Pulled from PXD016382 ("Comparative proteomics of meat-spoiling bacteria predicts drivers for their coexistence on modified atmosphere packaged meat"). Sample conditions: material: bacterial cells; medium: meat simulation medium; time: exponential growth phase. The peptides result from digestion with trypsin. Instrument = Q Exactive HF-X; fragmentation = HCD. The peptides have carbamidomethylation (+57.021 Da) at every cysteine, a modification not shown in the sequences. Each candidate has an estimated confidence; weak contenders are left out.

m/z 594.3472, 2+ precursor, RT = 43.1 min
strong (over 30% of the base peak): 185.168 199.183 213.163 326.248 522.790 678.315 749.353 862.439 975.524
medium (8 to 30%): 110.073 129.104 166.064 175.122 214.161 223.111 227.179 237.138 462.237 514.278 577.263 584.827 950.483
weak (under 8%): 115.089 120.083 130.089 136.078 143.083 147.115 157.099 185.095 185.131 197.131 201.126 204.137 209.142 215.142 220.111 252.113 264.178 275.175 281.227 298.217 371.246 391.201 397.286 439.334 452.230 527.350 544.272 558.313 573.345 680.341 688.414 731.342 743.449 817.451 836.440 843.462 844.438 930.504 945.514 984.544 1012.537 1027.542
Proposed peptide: LVIIATDASER
ID confidence: 90%
Mods: none
Formula: C51H90N14O18
Calculated mass: 1186.6558 Da
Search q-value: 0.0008
Protein match: K-turn RNA binding protein (rulQ, A0A1D2KQW7)
Location: 38-48
Measured neutral mass: 1186.680 Da
Order not shown by the fragments: L1-V2, S9-E10
Fragment matches:
mz,ion
175.122,y1
391.201,y3
462.237,y4
577.263,y5
678.315,y6
749.353,y7
862.439,y8
975.524,y9
213.163,b2
326.248,b3
439.334,b4
731.342,y7-18
185.168,a2
185.131,internal IA
199.183,internal II-28
227.179,internal II
298.217,internal IIA
397.286,internal VIIA